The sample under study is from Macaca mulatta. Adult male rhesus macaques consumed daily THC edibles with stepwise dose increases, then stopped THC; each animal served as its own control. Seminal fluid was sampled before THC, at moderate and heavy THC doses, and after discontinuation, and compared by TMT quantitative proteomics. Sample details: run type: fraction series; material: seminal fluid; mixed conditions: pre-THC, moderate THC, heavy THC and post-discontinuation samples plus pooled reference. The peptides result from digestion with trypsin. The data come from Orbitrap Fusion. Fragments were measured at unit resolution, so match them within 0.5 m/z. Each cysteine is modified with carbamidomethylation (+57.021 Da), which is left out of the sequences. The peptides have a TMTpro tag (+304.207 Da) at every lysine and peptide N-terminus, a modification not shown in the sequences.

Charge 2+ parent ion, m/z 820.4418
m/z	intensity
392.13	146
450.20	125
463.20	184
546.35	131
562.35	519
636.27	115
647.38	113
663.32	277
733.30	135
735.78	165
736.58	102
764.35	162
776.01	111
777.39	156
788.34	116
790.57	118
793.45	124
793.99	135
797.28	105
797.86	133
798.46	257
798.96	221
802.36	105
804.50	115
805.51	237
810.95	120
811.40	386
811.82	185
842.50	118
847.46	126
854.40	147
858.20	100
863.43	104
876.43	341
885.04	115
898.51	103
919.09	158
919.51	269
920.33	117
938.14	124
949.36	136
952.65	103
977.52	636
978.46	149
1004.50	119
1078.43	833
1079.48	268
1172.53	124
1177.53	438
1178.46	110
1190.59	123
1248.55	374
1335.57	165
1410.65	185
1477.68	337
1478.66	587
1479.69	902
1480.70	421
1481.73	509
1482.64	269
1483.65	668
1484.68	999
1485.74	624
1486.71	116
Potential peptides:
1. SAVTGGVQSVMGSR (99%)
Modified residues: only the fixed ones
Elemental formula: C61[13C]7H119N19[15N]2O23S
Mass error: +0.4 ppm
Matched intensity: 36%
Backbone bonds with an ion: 8 of 13
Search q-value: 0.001
Observed mass: 1638.869 Da
Order not fixed by the main ion series: S9-V10, M11-R14
Peak labels:
- 450.20: y4
- 636.27: y6
- 764.35: y7
- 863.43: y8
- 977.52: y10
- 1078.43: y11
- 1177.53: y12
- 1248.55: y13
- 392.13: b1
- 463.20: b2
- 562.35: b3
- 663.32: b4
- 777.39: b6
- 876.43: b7
- 1004.50: b8
- 1190.59: b10
- 1172.53: b10-H2O
- 811.40: prec-H2O²⁺
- 978.46: y10 13C
- 1079.48: y11 13C
- 1178.46: y12 13C